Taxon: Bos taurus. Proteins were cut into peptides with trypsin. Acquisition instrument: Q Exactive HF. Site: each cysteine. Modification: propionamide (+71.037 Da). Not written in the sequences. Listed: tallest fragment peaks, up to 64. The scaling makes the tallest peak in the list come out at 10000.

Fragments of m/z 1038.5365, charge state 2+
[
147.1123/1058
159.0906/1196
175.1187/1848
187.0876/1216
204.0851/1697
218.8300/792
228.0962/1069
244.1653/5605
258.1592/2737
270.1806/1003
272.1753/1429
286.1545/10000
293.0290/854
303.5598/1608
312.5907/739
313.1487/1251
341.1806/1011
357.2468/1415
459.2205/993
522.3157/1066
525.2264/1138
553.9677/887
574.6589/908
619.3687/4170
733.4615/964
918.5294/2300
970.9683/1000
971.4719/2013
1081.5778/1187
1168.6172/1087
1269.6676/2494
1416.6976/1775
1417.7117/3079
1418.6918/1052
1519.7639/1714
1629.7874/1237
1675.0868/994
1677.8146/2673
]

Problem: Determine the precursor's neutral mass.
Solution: 2075.058 Da, the result of (m/z minus 1.00728) times 2.

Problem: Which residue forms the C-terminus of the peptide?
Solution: Lysine, K.

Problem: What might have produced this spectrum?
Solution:
1. VWIGTSYTSYGLYEVIPK: firm

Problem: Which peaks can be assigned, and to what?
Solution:
y1: 147.1123
y2: 244.1653
y3: 357.2468
y8: 918.5294
y9: 1081.5778
y10: 1168.6172
y11: 1269.6676
y13: 1519.7639
y15: 1677.8146
b2: 286.1545
a2: 258.1592
imm W: 159.0906

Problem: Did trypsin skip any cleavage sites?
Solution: No missed sites.

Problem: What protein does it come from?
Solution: Xaa-Pro aminopeptidase 2 (XPNPEP2, E1B735), residues 321 to 338.

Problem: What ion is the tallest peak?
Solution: m/z 286.1545 is due to b2, that is, the first 2 residues (VW), charge 1+.

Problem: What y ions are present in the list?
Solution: y1, y2, y3, y8, y9, y10, y11, y13 and y15.